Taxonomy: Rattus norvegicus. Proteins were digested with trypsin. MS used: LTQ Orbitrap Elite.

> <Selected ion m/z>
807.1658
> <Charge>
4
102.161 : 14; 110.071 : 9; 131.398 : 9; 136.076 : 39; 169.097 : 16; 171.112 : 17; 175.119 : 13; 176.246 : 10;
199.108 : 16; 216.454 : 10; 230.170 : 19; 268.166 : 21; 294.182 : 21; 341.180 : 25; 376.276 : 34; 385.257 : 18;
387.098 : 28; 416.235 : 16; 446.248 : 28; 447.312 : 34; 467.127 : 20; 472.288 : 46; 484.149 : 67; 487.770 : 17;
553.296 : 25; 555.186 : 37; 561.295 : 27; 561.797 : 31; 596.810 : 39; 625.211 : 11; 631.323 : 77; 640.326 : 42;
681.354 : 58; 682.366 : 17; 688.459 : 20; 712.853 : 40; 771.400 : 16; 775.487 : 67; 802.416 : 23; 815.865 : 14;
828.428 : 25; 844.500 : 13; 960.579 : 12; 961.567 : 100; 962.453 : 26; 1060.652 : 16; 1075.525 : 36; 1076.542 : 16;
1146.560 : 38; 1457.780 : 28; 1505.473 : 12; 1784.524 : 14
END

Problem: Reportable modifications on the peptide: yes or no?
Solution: Yes, the peptide has a TMT 6/10/11-plex tag on the N-terminus and carbamidomethylation on C20.

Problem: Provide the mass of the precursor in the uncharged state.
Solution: 3224.634 Da [(m/z − 1.00728) × 4].

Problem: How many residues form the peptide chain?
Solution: 27 residues in total.

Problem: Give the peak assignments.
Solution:
631.323 → b(10)-H2O²⁺
681.354 → b(4)
472.288 → y(4)
640.326 → b(10)²⁺
712.853 → b(11)-H2O²⁺
136.076 → Imm-Y
596.810 → b(9)²⁺
1146.560 → y(10)
1075.525 → y(9)
561.797 → b(8)²⁺+i
446.248 → b(6)²⁺
561.295 → b(8)²⁺
962.453 → y(8)
828.428 → b(13)²⁺
553.296 → b(3)
341.180 → b(4)²⁺
802.416 → y(7)
230.170 → intact tag
385.257 → y(3)
171.112 → int PT-CO
487.770 → b(7)-H2O²⁺
199.108 → int PT
416.235 → b(2)
771.400 → b(12)²⁺
175.119 → y(1)
110.071 → Imm-H

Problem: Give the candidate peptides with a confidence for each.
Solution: (+229.16)-ADHQPLTEASYVNLPTIALC(+57.02)NTDSPLR
Chance of being right: 99%

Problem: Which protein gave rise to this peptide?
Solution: Small ribosomal subunit protein uS2 (Rpsa, P38983), residues 129 to 155 (shared; other genes: 1).